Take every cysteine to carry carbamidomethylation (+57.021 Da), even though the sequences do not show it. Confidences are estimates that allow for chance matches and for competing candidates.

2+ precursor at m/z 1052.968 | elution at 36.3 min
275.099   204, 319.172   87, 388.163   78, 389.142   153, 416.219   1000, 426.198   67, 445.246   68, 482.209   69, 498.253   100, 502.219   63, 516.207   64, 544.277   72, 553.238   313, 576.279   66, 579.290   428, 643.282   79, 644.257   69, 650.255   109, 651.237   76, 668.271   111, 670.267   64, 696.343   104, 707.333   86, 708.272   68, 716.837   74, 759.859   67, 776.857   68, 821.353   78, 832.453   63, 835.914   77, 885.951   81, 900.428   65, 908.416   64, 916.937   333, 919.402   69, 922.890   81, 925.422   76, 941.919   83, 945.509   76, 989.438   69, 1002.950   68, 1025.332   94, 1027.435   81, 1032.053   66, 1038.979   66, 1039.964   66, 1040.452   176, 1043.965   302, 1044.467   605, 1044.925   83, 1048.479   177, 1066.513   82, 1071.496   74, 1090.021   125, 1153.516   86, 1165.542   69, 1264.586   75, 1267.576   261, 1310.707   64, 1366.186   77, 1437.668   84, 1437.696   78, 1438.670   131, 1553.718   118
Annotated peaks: 319.172 = y3 +GSR, 416.219 = y4 +P, 579.290 = y5 +Y, 707.333 = y6 +Q, 925.422 = y7 +W[Dioxidation], 1040.452 = y8 +D, 1153.516 = y9 +L, 1267.576 = y10 +N, 1437.668 = y12 +GL, 776.857 = y13^2+ +D, 553.238 = b4, 668.271 = b5 +D, 275.099 = b2-NH3, 388.163 = b3-H2O, 389.142 = b3-NH3, 650.255 = b5-H2O, 651.237 = b5-NH3, 708.272 = b6-NH3, 821.353 = b7-NH3, 1048.479 = b9-NH3, 1043.965 = p-H2O^2+, 1044.467 = p-NH3^2+, 1438.670 = y12 isotope
Best hit: QYNFDGLNLDW[Dioxidation]QYPGSR
P(correct): 90%
PTMs: dioxidation on W11 | Formula: C94H129N25O31 | Intensity explained: 59% | Backbone bonds with an ion: 10 of 16 | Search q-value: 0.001

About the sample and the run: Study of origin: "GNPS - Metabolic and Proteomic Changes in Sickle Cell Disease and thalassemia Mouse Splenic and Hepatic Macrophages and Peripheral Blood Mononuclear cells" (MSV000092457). Origin (species): Mus musculus. Experimental condition: material: spleen macrophages; health: beta-thalassemia; genotype: Hbbth3/+ (heterozygous beta1/beta2 globin deletion). Enzymatic digestion was performed using trypsin. Mass spectrometer used: timsTOF Pro 2.